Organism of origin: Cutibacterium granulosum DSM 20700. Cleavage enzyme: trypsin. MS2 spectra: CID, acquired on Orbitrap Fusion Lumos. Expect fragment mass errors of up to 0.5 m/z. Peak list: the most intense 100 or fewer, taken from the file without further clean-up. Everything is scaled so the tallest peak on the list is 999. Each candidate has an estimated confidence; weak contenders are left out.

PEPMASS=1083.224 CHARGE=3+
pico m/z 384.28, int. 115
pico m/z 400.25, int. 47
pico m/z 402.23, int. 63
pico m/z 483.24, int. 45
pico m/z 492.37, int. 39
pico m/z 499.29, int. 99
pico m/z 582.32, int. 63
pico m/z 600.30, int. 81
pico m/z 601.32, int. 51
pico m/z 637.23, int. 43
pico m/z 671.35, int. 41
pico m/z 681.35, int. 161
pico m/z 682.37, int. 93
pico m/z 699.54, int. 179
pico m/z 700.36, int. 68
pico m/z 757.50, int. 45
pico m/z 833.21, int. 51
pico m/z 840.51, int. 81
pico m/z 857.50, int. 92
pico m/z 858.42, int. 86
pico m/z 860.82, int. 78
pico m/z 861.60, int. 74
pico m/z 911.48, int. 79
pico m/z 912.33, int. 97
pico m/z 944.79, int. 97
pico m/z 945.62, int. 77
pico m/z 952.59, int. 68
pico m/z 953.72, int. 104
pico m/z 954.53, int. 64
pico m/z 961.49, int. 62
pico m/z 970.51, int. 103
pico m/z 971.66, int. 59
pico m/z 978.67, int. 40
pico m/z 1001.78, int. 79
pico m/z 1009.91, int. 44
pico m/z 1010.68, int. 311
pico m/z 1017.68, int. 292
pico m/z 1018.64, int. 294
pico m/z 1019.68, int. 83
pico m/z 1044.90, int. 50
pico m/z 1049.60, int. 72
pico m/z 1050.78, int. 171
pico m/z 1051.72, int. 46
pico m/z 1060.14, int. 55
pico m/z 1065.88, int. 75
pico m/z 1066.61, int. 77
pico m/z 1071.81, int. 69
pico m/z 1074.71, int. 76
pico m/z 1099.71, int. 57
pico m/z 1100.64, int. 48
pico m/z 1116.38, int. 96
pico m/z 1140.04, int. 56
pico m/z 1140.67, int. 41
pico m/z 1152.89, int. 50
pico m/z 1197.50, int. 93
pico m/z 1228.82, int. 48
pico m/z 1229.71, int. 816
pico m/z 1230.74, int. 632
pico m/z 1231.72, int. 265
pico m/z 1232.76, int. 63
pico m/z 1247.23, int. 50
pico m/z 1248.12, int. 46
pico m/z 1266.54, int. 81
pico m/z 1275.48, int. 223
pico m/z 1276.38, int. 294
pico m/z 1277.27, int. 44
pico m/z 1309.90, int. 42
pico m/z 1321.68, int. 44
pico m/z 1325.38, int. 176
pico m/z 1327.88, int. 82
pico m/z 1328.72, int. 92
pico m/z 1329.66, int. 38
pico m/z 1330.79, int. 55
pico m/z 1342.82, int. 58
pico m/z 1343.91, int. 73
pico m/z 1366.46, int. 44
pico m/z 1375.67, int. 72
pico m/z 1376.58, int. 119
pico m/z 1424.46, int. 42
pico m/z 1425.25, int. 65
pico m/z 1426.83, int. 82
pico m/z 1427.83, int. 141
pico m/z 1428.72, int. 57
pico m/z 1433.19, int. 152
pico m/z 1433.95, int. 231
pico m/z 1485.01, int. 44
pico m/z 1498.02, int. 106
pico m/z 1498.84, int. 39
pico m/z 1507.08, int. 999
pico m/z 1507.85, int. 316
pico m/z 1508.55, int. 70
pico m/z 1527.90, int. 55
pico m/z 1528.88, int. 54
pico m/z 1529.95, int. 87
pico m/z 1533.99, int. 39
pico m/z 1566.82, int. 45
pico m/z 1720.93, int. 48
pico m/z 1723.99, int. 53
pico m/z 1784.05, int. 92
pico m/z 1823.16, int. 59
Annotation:
402.23	y4
1017.68	y10
1229.71	y12
1342.82	y13
1720.93	y17
1010.68	y20^2
1275.48	y25^2
1433.19	y28^2
384.28	b3
499.29	b4
600.30	b5
699.54	b6
857.50	b8
970.51	b9
1099.71	b10
1426.83	b13
1527.90	b14
953.72	b18^2
1116.38	b21^2
582.32	b5-18
681.35	b6-18
944.79	b18-18^2
682.37	b6-18 isotope
700.36	b6 isotope
971.66	b9 isotope
1100.64	b10 isotope
1230.74	y12 isotope
1528.88	b14 isotope
Candidate: VHFDTVGTLEEVVTGPSHIPDGTMNLVGGLR 99%
PTMs: none
Explained intensity: 39%
Backbone bonds with an ion: 14 of 30